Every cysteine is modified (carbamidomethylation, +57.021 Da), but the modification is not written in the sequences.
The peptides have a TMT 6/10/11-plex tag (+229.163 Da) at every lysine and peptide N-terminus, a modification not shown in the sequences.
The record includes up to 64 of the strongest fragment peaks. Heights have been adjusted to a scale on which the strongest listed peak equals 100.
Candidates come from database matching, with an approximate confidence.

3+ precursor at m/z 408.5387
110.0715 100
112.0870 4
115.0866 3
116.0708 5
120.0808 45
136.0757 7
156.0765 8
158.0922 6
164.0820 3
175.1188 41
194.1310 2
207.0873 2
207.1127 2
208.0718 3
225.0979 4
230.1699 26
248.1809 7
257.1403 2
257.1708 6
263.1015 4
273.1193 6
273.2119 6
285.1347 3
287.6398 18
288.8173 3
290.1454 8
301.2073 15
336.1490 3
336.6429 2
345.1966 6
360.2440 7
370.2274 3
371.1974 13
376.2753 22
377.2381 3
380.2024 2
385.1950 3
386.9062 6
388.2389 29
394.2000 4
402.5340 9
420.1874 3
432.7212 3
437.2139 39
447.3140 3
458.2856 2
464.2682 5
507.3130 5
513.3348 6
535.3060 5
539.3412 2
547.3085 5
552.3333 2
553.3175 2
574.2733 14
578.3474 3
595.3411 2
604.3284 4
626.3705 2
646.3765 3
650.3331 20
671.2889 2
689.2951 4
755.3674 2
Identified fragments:
y(1) +R 175.1188
y(2) +D 290.1454
y(3) +F 437.2139
y(4) +H 574.2733
y(4)++ 287.6398
y(5) +N(+0.98) 689.2951
b(1) +A 301.2073
b(2) +S 388.2389
b(3) +F 535.3060
b(4) +N(+0.98) 650.3331
b(5)++ +H 394.2000
y(1)-NH3 158.0922
y(2)-NH3 273.1193
y(3)-NH3 420.1874
y(5)-H2O 671.2889
y(5)-H2O++ 336.1490
y(5)-NH3++ 336.6429
b(2)-H2O 370.2274
b(5)-H2O++ 385.1950
a(1) 273.2119
a(2) 360.2440
a(3) 507.3130
p-H2O+++ 402.5340
internal HF-CO 257.1403
internal FN(+0.98) 263.1015
internal HF 285.1347
immonium H 110.0715
immonium R-NH3 112.0870
immonium F 120.0808
cleaved tag 230.1699
Best hit: ASFN(+0.98)HFDR
Chance of being right: 99%
Modified residues: deamidation on N4 | Molecular formula: C52[13C]4H79N14[15N]O16 | Theoretical neutral mass: 1222.5934 Da | Error: +0.7 ppm | Explained intensity: 74% | Neutral mass: 1222.594 Da | Residues whose order the peaks leave open: none

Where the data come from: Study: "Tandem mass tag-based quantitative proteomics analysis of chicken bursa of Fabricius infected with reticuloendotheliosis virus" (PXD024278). The material is from Gallus gallus. The sample: strain: specific-pathogen-free chicken; material: bursa of Fabricius; fraction: 5. Cleaved with trypsin. Measured on Q Exactive Plus (HCD).